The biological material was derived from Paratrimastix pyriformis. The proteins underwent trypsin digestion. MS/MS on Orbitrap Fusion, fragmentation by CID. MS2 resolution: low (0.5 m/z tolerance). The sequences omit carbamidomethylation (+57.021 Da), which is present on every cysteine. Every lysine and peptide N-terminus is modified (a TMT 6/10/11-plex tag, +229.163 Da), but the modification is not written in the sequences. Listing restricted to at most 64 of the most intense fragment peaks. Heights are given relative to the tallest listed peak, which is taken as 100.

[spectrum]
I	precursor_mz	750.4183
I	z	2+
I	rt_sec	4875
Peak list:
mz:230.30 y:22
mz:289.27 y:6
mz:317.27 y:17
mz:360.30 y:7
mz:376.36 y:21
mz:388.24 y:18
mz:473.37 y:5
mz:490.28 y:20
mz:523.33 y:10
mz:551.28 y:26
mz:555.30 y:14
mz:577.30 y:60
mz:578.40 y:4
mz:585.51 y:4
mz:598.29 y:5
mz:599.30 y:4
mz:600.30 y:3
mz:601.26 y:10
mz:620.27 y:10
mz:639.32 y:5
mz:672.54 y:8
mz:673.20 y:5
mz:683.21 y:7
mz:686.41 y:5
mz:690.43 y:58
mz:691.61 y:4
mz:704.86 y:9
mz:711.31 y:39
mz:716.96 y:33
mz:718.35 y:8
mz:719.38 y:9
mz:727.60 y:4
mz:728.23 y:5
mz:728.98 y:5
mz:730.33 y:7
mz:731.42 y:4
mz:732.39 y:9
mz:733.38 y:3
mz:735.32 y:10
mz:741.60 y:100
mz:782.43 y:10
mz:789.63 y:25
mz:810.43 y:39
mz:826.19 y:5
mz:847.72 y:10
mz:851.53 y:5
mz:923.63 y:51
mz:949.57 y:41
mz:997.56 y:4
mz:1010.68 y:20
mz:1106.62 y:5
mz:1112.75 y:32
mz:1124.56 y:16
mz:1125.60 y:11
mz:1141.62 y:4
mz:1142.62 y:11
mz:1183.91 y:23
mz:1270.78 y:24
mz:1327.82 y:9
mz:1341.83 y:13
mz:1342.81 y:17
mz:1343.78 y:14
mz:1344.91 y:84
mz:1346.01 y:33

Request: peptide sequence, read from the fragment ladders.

The precursor, m/z 750.4183 with charge state 2+, has neutral mass 1498.822 Da.

The y ions, taken from the C-terminus, build up from water plus a proton (19.018):
y1 376.36: +357.34 = K(+229.16)
y2 490.28: +113.92 = N
y3 577.30: +87.02 = S
y4 690.43: +113.13 = L/I
y5 789.63: +99.20 = V
y6 949.57: +159.94 = C(+57.02)
y7 1112.75: +163.18 = Y
y8 1183.91: +71.16 = A
Last y ion to whole peptide (MH+): 315.92 = S with the terminal +229.16

With a proton (1.007) as the starting point, the b ladder from the N-terminus reads:
b1 317.27: +316.26 = S with the terminal +229.16
b2 388.24: +70.97 = A
b3 551.28: +163.04 = Y
b4 711.31: +160.03 = C(+57.02)
b5 810.43: +99.12 = V
b6 923.63: +113.20 = L/I
b7 1010.68: +87.05 = S
b8 1124.56: +113.88 = N
Interval from the last b ion to the full peptide (MH+ less H2O): 357.26 = K(+229.16)

Sequence matched: SAYCVLSNK (theoretical mass 1498.822 Da). The steps do not tell L from I, so the letters chosen there are not shown by the ladders.

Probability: 99%
Assignments:
y1 376.36
y2 490.28
y3 577.30
y4 690.43
y5 789.63
y6 949.57
y7 1112.75
y8 1183.91
b1 317.27
b2 388.24
b3 551.28
b4 711.31
b5 810.43
b6 923.63
b7 1010.68
b8 1124.56
y2-NH3 473.37
y4-H2O 672.54
b8-H2O 1106.62
a1 289.27
a2 360.30
a3 523.33
a5 782.43
prec-H2O²⁺ 741.60
y3 M+1 578.40
y4 M+1 691.61
b8 M+1 1125.60